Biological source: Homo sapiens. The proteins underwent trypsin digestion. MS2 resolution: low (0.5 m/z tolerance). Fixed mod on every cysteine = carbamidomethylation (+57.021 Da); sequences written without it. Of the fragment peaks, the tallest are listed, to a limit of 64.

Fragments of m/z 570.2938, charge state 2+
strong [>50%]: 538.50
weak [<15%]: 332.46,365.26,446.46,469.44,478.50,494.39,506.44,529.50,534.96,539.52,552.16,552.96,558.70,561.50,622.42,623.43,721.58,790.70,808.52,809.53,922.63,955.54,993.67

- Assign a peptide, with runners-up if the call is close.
  * ALM[Oxidation]SVKEM[Oxidation]AK - near certain

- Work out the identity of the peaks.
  {"478.50": "y(8)^2", "494.39": "y(4)", "534.96": "y(9)^2", "561.50": "prec-18^2", "622.42": "y(5)", "623.43": "y(5) isotope", "808.52": "y(7)", "809.53": "y(7) isotope", "922.63": "b(8)", "955.54": "y(8)", "993.67": "b(9)"}

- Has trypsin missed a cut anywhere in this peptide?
  Missed sites: 1, after K6.